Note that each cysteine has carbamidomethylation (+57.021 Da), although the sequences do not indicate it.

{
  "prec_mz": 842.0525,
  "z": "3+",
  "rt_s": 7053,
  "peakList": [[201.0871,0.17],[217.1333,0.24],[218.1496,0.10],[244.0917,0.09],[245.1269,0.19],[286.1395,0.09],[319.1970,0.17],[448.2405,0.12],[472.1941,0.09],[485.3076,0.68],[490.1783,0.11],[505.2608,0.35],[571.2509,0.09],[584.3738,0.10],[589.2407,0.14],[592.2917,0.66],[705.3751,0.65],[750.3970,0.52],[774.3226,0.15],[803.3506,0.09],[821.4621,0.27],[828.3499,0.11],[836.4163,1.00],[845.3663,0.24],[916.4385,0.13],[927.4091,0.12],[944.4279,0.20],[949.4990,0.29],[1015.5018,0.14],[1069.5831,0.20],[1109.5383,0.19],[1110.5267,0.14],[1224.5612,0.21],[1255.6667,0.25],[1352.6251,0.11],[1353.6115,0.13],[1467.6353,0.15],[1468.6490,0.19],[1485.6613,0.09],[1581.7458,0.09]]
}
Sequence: AESSDVANAVLDGADCIMLSGETAK
ID confidence: 99%
Mods: only the fixed ones; Theoretical neutral mass: 2523.1469 Da; Mass error: -4.4 ppm; Bond coverage: 18 of 24; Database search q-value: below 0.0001; Neutral mass: 2523.136 Da; Order taken from the database: A1-E2, S3-D5, A7-N8, G13-A14, A24-K25
Peak assignments:
- y8, 836.4163
- y6, 592.2917
- y7, 705.3751
- y5, 505.2608
- y9, 949.4990
- b9, 845.3663
- y11, 1224.5612
- b10, 944.4279
- y14+i, 1468.6490
- y10, 1109.5383
- y3, 319.1970
- b2, 201.0871
- y14, 1467.6353
- b8, 774.3226
- y22-NH3^2, 1110.5267
- b6, 589.2407
- a10, 916.4385
- y4, 448.2405
- b10-NH3, 927.4091
- y13, 1352.6251
- b5, 490.1783
- y2, 218.1496
- int. DVA, 286.1395
- int. DGA, 244.0917
Further peaks fit a co-eluting peptide: ALPFWNEEIVPQIK (2+, m/z 842.46): y4 485.3076, y5 584.3738, y9 1069.5831, y10 1255.6667

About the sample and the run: Derived from Cricetulus griseus. Conditions of this sample: strain: CHO-K1 (monoclonal antibody producing); material: cells; medium: SFM-II; treatment: temperature shift to 31 °C. Peptides were generated by digestion with trypsin. Note that the data were acquired on Orbitrap Eclipse with HCD fragmentation.